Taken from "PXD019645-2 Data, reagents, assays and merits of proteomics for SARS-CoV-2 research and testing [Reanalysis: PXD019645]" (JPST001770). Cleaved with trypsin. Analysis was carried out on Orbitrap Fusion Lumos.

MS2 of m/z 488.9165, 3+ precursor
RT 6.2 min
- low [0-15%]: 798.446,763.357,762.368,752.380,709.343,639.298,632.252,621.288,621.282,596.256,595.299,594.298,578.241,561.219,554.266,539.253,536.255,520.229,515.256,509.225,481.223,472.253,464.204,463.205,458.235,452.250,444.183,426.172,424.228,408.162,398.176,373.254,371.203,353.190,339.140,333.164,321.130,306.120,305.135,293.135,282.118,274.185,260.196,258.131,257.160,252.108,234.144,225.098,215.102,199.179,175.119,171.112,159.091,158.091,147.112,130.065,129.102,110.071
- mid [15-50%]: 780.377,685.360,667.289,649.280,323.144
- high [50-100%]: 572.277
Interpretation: ANHWSAIIGGSHSK
Estimated probability: 0.99
Chemical formula: C64H97N21O19; Calculated mass: 1463.7270 Da; Error: +0.5 ppm; Share of listed intensity explained: 81%; Cleavages seen: 11 of 13; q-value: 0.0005
Peak annotations: 147.112 = y1, 234.144 = y2, 371.203 = y3, 458.235 = y4, 515.256 = y5, 258.131 = y5++, 572.277 = y6, 685.360 = y7, 798.446 = y8, 323.144 = b3, 509.225 = b4, 596.256 = b5, 667.289 = b6, 780.377 = b7, 129.102 = y1-H2O, 353.190 = y3-H2O, 554.266 = y6-H2O, 305.135 = b3-H2O, 306.120 = b3-NH3, 578.241 = b5-H2O, 649.280 = b6-H2O, 762.368 = b7-H2O, 763.357 = b7-NH3, 539.253 = b11-NH3++, 158.091 = a2, 639.298 = a6, 752.380 = a7, 171.112 = int IG, 225.098 = int SH, 252.108 = int NH, 282.118 = int GSH, 339.140 = int GGSH, 110.071 = imm(H), 159.091 = imm(W)